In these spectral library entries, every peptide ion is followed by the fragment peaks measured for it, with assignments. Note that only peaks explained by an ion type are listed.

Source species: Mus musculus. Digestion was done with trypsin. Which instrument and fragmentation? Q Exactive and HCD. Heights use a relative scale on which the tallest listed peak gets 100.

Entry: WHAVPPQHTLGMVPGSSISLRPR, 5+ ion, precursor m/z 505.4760
175.119 2 y1
201.124 2 SI internal
242.114 2 PGS internal
272.174 4 y2
308.172 2 HAV internal
323.171 2 PPQ internal
324.146 23 b2
357.209 48 y10(3+)
395.183 13 b3
414.756 2 y7(2+)
458.273 9 y8(2+)
460.230 2 PPQH internal
466.258 2 a4
477.237 2 b8(2+)
477.780 2 y9-H2O(2+)
486.784 41 y9(2+)
494.252 14 b4
518.763 2 b9-H2O(2+)
524.330 2 y4-NH3
526.306 5 y10-H2O(2+)
526.801 5 y10-NH3(2+)
527.762 5 b9(2+)
535.310 100 y10(2+)
575.299 2 b10-H2O(2+)
603.809 3 b11-H2O(2+)
611.365 6 y5-NH3
612.818 28 b11(2+)
628.390 3 y5
678.337 8 b12(2+)
898.504 2 y8-NH3
955.533 3 y9-NH3
ID confidence: 99%